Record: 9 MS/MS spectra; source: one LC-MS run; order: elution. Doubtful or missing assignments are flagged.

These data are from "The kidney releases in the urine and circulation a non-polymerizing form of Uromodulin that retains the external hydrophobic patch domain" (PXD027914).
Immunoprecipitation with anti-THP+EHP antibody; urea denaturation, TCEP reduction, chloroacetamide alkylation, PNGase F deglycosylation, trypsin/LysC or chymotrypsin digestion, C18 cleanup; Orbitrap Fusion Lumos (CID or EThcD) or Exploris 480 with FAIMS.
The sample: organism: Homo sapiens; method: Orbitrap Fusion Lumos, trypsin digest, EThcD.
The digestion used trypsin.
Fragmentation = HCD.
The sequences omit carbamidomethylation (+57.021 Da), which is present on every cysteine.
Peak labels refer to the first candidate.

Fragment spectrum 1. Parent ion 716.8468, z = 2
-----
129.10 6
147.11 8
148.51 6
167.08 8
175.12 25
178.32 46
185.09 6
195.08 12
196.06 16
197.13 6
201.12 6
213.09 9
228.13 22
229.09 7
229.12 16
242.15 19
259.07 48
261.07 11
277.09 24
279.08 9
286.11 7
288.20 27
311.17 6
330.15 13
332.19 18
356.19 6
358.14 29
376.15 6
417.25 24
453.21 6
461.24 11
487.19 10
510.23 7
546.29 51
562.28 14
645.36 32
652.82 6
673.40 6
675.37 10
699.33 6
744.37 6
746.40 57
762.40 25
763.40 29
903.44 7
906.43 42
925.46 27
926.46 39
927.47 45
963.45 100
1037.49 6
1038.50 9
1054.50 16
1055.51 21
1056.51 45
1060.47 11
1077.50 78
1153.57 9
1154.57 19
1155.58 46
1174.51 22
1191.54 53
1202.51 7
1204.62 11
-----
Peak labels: 175.12 (y1 +R) | 288.20 (y2 +I) | 417.25 (y3 +E) | 546.29 (y4 +E) | 645.36 (y5 +V) | 746.40 (y6 +T) | 906.43 (y7 +C) | 963.45 (y8 +G) | 1077.50 (y9 +N) | 1191.54 (y10 +N) | 652.82 (y11(2+) +L) | 242.15 (b3 +GAL) | 356.19 (b4 +N) | 1060.47 (y9-NH3) | 1174.51 (y10-NH3) | 453.21 (b5-NH3) | 510.23 (b6-NH3) | 201.12 (TV internal) | 228.13 (LN internal) | 229.09 (NN internal) | 229.12 (VE internal) | 286.11 (NNG internal)
Potential peptides: {"GALNNGCTVEEIR": "99%"}
Further peaks fit a co-eluting peptide: EM(+15.99)VEYSLTEGQK/2 at m/z 715.33, with 147.11 (y1) | 277.09 (b2) | 332.19 (y3) | 376.15 (b3) | 461.24 (y4) | 562.28 (y5) | 675.37 (y6) | 762.40 (y7) | 925.46 (y8) | 1054.50 (y9) | 1153.57 (y10)

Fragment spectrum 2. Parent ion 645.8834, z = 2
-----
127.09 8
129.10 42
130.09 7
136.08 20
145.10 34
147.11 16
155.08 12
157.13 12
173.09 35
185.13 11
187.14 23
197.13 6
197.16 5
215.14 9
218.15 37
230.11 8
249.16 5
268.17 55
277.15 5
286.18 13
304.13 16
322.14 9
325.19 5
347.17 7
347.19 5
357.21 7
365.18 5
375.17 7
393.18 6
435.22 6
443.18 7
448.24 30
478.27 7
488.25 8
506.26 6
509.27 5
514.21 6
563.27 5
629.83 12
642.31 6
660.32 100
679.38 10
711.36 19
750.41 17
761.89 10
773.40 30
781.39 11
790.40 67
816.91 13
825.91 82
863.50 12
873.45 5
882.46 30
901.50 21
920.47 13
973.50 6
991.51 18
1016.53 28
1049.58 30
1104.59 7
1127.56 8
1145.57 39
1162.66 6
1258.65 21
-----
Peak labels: 147.11 (y1 +K) | 218.15 (y2 +A) | 509.27 (y5 +GAY) | 679.38 (y7 +GL) | 750.41 (y8 +A) | 863.50 (y9 +L) | 1049.58 (y10 +W) | 1162.66 (y11 +I) | 129.10 (y1-H2O) | 130.09 (y1-NH3) | 435.22 (y4-NH3) | 136.08 (immonium Y)
Potential peptides: {"KIWLAGLGAYAK": "90%"}
Further peaks fit a co-eluting peptide: ATLAGTYLEDKLPDTEAK/3 at m/z 646.00, with 173.09 (b2) | 286.18 (b3) | 347.19 (y3) | 357.21 (b4) | 448.24 (y4) | 563.27 (y5) | 660.32 (y6) | 773.40 (y7) | 901.50 (y8) | 920.47 (b9) | 1016.53 (y9) | 1145.57 (y10) | 1258.65 (y11)

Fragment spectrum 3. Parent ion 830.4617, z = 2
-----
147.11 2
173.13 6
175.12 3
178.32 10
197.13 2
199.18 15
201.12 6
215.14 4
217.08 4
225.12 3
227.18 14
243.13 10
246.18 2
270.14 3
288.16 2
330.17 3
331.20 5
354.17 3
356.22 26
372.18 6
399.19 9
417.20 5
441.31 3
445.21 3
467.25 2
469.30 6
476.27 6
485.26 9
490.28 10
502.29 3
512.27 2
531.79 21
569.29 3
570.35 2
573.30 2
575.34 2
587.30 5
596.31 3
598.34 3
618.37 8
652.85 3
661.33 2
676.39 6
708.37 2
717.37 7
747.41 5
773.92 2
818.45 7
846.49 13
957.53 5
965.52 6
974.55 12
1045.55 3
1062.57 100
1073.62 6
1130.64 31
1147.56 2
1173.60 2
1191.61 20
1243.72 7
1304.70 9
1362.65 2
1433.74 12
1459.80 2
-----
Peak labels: 175.12 (y1 +R) | 490.28 (y4 +PAF) | 618.37 (y5 +K) | 747.41 (y6 +E) | 818.45 (y7 +A) | 965.52 (y8 +F) | 1062.57 (y9 +P) | 531.79 (y9(2+)) | 1191.61 (y10 +E) | 596.31 (y10(2+)) | 1304.70 (y11 +L) | 652.85 (y11(2+)) | 1433.74 (y12 +E) | 717.37 (y12(2+)) | 773.92 (y13(2+) +I) | 227.18 (b2 +LI) | 356.22 (b3 +E) | 469.30 (b4 +L) | 598.34 (b5 +E) | 1045.55 (y9-NH3) | 1173.60 (y10-H2O) | 587.30 (y10-H2O(2+)) | 708.37 (y12-H2O(2+)) | 199.18 (a2) | 441.31 (a4) | 570.35 (a5) | 215.14 (IE-CO internal) | 225.12 (IE-H2O internal) | 243.13 (IE internal) | 354.17 (ELE-H2O internal) | 372.18 (ELE internal) | 445.21 (EPFA internal) | 485.26 (IELE internal) | 573.30 (PFAEK internal)
Potential peptides: {"LIELEPFAEKPAFR": "50%", "LLELEPFAEKPAFR": "50%"}
These differ only by I and L, which have the same mass.

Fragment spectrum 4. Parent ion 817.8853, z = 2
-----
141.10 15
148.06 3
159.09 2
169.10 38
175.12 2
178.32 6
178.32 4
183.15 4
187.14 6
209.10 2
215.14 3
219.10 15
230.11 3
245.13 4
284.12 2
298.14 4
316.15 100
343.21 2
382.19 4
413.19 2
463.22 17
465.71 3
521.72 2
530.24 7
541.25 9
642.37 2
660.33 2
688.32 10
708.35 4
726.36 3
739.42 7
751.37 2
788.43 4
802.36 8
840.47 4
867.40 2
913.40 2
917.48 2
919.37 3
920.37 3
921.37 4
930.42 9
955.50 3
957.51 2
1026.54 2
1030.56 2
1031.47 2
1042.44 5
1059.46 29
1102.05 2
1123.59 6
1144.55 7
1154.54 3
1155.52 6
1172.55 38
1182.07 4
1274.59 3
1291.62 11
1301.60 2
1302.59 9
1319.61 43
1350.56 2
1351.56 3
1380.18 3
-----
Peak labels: 148.06 (y1 +E) | 219.10 (y2 +A) | 316.15 (y3 +P) | 463.22 (y4 +F) | 209.10 (b2 +AH) | 413.19 (b4 +GF) | 541.25 (b5 +Q) | 688.32 (b6 +F) | 802.36 (b7 +N) | 930.42 (b8 +Q) | 465.71 (b8(2+)) | 1059.46 (b9 +E) | 530.24 (b9(2+)) | 1172.55 (b10 +L) | 1319.61 (b11 +F) | 298.14 (y3-H2O) | 913.40 (b8-NH3) | 1042.44 (b9-NH3) | 521.72 (b9-NH3(2+)) | 1154.54 (b10-H2O) | 1155.52 (b10-NH3) | 1301.60 (b11-H2O) | 1302.59 (b11-NH3) | 660.33 (a6) | 1031.47 (a9) | 1144.55 (a10) | 1291.62 (a11) | 141.10 (PA-CO internal) | 169.10 (PA internal) | 245.13 (FP internal)
Potential peptides: {"AHGFQFNQELFPAE": "99%"}

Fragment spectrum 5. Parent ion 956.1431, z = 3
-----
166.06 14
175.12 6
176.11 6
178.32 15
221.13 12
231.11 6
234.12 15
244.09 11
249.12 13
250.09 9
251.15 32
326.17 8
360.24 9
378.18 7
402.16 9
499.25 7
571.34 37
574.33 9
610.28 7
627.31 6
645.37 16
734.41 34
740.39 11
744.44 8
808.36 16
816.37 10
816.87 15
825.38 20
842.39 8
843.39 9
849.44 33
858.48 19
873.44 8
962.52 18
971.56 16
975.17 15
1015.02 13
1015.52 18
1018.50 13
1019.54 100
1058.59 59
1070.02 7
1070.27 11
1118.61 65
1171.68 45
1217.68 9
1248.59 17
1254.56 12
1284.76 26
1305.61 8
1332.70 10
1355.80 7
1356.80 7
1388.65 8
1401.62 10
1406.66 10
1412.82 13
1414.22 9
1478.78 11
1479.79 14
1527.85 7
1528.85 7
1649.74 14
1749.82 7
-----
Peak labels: 571.34 (y5) | 734.41 (y6 +Y) | 849.44 (y7 +D) | 962.52 (y8 +I) | 1019.54 (y9 +G) | 1118.61 (y10 +V) | 1217.68 (y11 +V) | 1332.70 (y12 +D) | 873.44 (y24(3+)) | 249.12 (b2 +FT) | 808.36 (b7) | 1018.50 (b9 +PL) | 1248.59 (b11 +TE) | 1305.61 (b12 +G) | 1406.66 (b13 +T) | 1649.74 (b15 +QD) | 825.38 (b15(2+)) | 231.11 (b2-H2O) | 378.18 (b3-H2O) | 1388.65 (b13-H2O) | 816.37 (b15-H2O(2+)) | 221.13 (a2) | 244.09 (QD internal) | 326.17 (PDL internal) | 402.16 (GTQD internal) | 816.87 (b15-H2O(2+) iso1)
Potential peptides: {"FTFSTSHPLTEGTQDVVGIDYPDLVK": "99%"}

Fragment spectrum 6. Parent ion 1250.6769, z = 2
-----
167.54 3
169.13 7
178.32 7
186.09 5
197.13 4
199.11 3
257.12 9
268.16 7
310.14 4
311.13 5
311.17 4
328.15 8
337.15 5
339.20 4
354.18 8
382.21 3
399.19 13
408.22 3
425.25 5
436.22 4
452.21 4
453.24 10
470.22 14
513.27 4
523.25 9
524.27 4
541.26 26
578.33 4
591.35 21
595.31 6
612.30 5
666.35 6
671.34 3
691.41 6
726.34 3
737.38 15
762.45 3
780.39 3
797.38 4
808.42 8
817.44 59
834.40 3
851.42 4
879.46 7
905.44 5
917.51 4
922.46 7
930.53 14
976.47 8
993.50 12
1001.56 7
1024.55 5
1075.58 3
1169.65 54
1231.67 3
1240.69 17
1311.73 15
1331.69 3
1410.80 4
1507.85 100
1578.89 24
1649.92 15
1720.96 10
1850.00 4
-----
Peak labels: 591.35 (y5) | 817.44 (y7 +PE) | 930.53 (y8 +L) | 1001.56 (y9 +A) | 1169.65 (y11 +PA) | 1240.69 (y12 +A) | 1311.73 (y13 +A) | 1410.80 (y14 +V) | 1507.85 (y15 +P) | 1578.89 (y16 +A) | 1649.92 (y17 +A) | 1720.96 (y18 +A) | 1850.00 (y19 +E) | 1024.55 (y21(2+) +PT) | 186.09 (b2 +AN) | 257.12 (b3 +A) | 354.18 (b4 +P) | 453.24 (b5 +V) | 780.39 (b8 +PTE) | 851.42 (b9 +A) | 922.46 (b10 +A) | 993.50 (b11 +A) | 1331.69 (b15) | 337.15 (b4-NH3) | 436.22 (b5-NH3) | 834.40 (b9-NH3) | 905.44 (b10-NH3) | 976.47 (b11-NH3) | 425.25 (a5) | 169.13 (PV-CO internal) | 197.13 (PV internal) | 199.11 (PT internal) | 268.16 (APV internal) | 310.14 (PTE-H2O internal) | 311.17 (AAAP internal) | 328.15 (PTE internal) | 339.20 (AAPV internal) | 382.21 (NAPV internal) | 399.19 (PTEA internal) | 470.22 (PTEAA internal) | 524.27 (PVPTE internal) | 541.26 (PTEAAA internal) | 595.31 (PVPTEA internal) | 671.34 (PEPSLF internal)
Potential peptides: {"ANAPVPTEAAAPVAAPAALPEPSLFK": "99%"}

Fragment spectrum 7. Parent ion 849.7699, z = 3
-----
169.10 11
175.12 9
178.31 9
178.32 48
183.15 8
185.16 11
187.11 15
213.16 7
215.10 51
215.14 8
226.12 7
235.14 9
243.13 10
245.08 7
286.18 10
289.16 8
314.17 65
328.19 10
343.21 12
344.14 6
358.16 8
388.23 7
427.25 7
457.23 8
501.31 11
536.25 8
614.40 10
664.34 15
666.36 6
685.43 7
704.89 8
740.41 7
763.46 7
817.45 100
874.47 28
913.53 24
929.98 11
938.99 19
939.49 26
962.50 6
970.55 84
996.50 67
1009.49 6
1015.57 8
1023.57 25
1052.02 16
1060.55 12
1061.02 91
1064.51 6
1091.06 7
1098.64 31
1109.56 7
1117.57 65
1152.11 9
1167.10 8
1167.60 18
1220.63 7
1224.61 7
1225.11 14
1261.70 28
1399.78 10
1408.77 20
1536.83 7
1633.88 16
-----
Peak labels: 175.12 (y1 +R) | 289.16 (y2 +N) | 388.23 (y3 +V) | 501.31 (y4 +L) | 614.40 (y5 +L) | 685.43 (y6 +A) | 913.53 (y8 +PM) | 970.55 (y9 +G) | 1098.64 (y10 +K) | 1261.70 (y11 +Y) | 1408.77 (y12 +F) | 704.89 (y12(2+)) | 740.41 (y13(2+) +A) | 1536.83 (y14 +G) | 1633.88 (y15 +P) | 817.45 (y15(2+)) | 874.47 (y16(2+) +N) | 938.99 (y17(2+) +E) | 996.50 (y18(2+) +D) | 1061.02 (y19(2+) +E) | 1117.57 (y20(2+) +L) | 1167.10 (y21(2+) +V) | 1224.61 (y22(2+) +D) | 215.10 (b2 +VD) | 314.17 (b3 +V) | 427.25 (b4 +L) | 929.98 (y17-H2O(2+)) | 1052.02 (y19-H2O(2+)) | 187.11 (a2) | 286.18 (a3) | 185.16 (VL-CO internal) | 213.16 (VL internal) | 215.14 (LE-CO internal) | 226.12 (PGA internal) | 243.13 (LE internal) | 245.08 (ED internal) | 328.19 (DVL internal) | 358.16 (LED internal) | 457.23 (DVLE internal) | 536.25 (PGAFY internal) | 664.34 (PGAFYK internal) | 939.49 (y17(2+) iso1) | 1167.60 (y21(2+) iso1) | 1225.11 (y22(2+) iso1)
Potential peptides: {"VDVLEDENPGAFYKGPMALLVNR": "99%"}

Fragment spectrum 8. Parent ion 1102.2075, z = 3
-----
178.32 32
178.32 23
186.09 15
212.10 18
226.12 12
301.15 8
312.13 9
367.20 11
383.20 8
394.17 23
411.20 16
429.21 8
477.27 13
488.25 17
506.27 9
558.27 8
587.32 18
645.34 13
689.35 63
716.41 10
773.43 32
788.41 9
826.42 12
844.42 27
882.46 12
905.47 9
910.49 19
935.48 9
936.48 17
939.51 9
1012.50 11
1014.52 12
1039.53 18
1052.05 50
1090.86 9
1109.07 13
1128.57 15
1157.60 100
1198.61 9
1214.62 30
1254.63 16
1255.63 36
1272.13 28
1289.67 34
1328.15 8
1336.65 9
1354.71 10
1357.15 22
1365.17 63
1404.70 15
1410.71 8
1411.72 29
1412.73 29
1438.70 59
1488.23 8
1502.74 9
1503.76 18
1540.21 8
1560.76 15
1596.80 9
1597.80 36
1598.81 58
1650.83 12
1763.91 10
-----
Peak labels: 506.27 (y4) | 716.41 (y6 +PL) | 773.43 (y7 +G) | 910.49 (y8 +H) | 1039.53 (y9 +E) | 1289.67 (y11 +HI) | 645.34 (y11(2+)) | 1404.70 (y12 +D) | 1503.76 (y13 +V) | 1650.83 (y14 +F) | 1763.91 (y15 +L) | 882.46 (y15(2+)) | 1052.05 (y18(2+) +PEL) | 1109.07 (y19(2+) +N) | 1157.60 (y20(2+) +P) | 1214.62 (y21(2+) +N) | 1272.13 (y22(2+) +D) | 1336.65 (y23(2+) +E) | 1365.17 (y24(2+) +G) | 1438.70 (y25(2+) +F) | 1488.23 (y26(2+) +V) | 186.09 (b2 +GQ) | 429.21 (b5 +GSV) | 1328.15 (y23-NH3(2+)) | 312.13 (b4-H2O) | 411.20 (b5-H2O) | 558.27 (b6-H2O) | 212.10 (NP internal)
Potential peptides: {"GQGSVFGEDNPNPELLFVDHIEHGPLPFSR": "99%"}
Further peaks fit a co-eluting peptide: YIQTVWGVGYVFVPDGTATK/2 at m/z 1101.07, with 477.27 (y5) | 689.35 (y7) | 788.41 (y8) | 935.48 (y9) | 1254.63 (y12) | 1596.80 (y15)

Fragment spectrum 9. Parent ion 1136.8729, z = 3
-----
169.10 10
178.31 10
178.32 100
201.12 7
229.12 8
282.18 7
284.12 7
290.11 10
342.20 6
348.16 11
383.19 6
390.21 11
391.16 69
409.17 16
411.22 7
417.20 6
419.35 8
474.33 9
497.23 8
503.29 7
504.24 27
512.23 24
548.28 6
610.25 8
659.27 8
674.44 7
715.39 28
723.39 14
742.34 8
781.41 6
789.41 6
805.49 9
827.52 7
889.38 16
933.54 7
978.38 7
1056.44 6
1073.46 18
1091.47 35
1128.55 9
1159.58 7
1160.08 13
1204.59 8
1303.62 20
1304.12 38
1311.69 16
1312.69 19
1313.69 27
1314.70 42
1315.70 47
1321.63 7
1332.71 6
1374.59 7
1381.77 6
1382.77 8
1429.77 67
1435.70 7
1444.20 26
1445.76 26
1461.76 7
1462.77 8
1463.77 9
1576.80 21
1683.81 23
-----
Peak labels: 474.33 (y4) | 674.44 (y6 +TV) | 805.49 (y7 +M) | 933.54 (y8 +Q) | 1332.71 (y12) | 1429.77 (y13 +P) | 715.39 (y13(2+)) | 1576.80 (y14 +M(+15.99)) | 1159.58 (y21(2+)) | 417.20 (b4) | 978.38 (b9) | 1091.47 (b10 +L) | 1374.59 (b13 +PEG) | 1314.70 (y12-H2O) | 1315.70 (y12-NH3) | 1073.46 (b10-H2O) | 284.12 (PEG internal) | 383.19 (PEGV internal) | 497.23 (PGDNI internal) | 512.23 (PEGVE internal) | 1160.08 (y21(2+) iso1)
Potential peptides: {"TTDVTGNCELPEGVEMVM(+15.99)PGDNIQMTVTLIK": "85%", "anything else": "15%"}